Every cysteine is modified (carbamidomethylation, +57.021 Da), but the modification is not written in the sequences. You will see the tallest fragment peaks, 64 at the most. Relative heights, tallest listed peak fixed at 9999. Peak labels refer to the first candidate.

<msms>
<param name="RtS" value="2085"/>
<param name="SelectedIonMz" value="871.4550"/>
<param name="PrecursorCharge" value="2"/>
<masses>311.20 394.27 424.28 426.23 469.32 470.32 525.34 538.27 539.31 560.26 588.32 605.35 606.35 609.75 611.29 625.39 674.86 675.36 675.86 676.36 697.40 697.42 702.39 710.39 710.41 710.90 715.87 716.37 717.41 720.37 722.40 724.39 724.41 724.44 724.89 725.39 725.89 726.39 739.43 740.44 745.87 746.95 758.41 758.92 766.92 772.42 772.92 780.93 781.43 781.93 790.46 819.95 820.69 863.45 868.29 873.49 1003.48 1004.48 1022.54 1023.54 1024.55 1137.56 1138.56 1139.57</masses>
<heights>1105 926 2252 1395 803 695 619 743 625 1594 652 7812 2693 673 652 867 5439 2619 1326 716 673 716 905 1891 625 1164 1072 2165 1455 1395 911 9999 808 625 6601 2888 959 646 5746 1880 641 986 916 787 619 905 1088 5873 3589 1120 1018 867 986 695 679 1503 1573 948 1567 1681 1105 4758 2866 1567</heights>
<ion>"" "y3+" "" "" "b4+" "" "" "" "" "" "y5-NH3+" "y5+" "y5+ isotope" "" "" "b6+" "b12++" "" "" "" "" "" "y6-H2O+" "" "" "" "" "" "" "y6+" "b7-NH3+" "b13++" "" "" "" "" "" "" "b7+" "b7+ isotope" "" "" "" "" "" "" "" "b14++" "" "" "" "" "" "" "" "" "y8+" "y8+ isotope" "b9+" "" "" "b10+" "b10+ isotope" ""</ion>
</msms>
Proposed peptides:
1) AQIRVGNPWDPNVLY (0.99)
PTMs: none; Chemical formula: C80H120N22O22; Monoisotopic mass: 1740.8948 Da; Precursor mass error: +0.4 ppm; Explained intensity: 50%; Cleavages seen: 8 of 14; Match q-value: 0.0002; Source protein: Alpha-aminoadipic semialdehyde dehydrogenase (ALDH7A1, P49419); Neutral mass: 1740.895 Da

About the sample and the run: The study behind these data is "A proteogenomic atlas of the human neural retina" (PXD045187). The sample under study is from Homo sapiens. Recorded for this sample: material: neural retina; clinical group: healthy (no visual impairment). Enzymatic digestion was performed using chymotrypsin. Spectra from timsTOF Pro 2. Expect fragment mass errors of up to 0.5 m/z.